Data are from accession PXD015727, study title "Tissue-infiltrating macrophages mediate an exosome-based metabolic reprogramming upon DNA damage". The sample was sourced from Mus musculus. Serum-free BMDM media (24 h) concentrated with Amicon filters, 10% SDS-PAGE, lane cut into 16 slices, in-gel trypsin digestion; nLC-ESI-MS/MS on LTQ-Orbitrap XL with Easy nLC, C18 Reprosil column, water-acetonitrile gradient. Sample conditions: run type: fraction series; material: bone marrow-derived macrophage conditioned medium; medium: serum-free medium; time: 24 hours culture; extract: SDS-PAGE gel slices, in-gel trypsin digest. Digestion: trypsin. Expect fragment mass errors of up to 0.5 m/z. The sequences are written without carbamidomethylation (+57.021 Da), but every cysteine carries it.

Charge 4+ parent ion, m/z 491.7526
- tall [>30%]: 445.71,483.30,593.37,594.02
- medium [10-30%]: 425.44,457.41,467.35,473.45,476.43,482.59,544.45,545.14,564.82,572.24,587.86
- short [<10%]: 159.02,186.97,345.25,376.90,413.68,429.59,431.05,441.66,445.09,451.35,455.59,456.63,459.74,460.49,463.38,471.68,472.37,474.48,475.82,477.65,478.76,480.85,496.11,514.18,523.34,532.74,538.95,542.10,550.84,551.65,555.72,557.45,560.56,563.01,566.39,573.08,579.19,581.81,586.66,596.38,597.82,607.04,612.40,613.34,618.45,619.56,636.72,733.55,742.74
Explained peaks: 345.25 -> y3+, 457.41 -> y12+++, 467.35 -> y8++, 473.45 -> y4+, 474.48 -> y4+ iso1, 478.76 -> b8-H2O++, 544.45 -> y14+++, 564.82 -> y10++, 593.37 -> y15+++, 596.38 -> b5+
Top candidate: GEM(+15.99)M(+15.99)DLQHGSLFLKTPK (prob. 99%)
Modified residues: oxidation on M3 and oxidation on M4 | Molecular formula: C85H138N22O27S2 | Mass error: +13.7 ppm | Bonds covered: 7 of 16 | Protein: L-lactate dehydrogenase A chain (Ldha, P06151) | Position in protein: 60-76 | Neutral mass: 1962.981 Da